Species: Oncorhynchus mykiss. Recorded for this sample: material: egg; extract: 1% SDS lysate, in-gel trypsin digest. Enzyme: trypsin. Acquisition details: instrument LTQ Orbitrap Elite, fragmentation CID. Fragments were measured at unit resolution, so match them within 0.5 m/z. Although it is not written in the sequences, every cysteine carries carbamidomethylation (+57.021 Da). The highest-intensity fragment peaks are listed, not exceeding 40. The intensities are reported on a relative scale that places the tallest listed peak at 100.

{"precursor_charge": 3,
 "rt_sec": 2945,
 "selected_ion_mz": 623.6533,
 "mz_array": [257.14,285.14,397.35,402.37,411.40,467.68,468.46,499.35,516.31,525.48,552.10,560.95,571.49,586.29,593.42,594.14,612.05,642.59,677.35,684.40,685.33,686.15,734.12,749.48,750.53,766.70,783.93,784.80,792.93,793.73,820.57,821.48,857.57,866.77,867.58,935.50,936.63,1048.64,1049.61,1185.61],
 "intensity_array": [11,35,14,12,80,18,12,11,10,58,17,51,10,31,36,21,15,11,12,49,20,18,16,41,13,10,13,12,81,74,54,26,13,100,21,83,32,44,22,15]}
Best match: HFSQAIHLDAYSNPLR - 0.99
PTMs: none
Formula: C84H125N25O24
Matched intensity: 75%
Cleavages seen: 9 of 15
Cleavage: one end was not made by the enzyme
Residues the ladder does not order: S3-I6, N13-R16
Fragment annotation:
m/z 866.77: y(15)++
m/z 935.50: y(8)
m/z 792.93: y(14)++
m/z 411.40: b(7)++
m/z 525.48: b(9)++
m/z 820.57: y(7)
m/z 560.95: b(10)++
m/z 684.40: b(6)
m/z 1048.64: y(9)
m/z 749.48: y(6)
m/z 593.42: y(10)++
m/z 285.14: b(2)
m/z 936.63: y(8) 13C
m/z 586.29: y(5)
m/z 685.33: b(6) 13C
m/z 467.68: b(8)++
m/z 734.12: b(13)-H2O++
m/z 1185.61: y(10)
m/z 750.53: y(6) 13C
m/z 783.93: y(14)-H2O++
m/z 857.57: y(15)-H2O++
m/z 499.35: y(4)
m/z 257.14: a(2)
m/z 642.59: b(11)++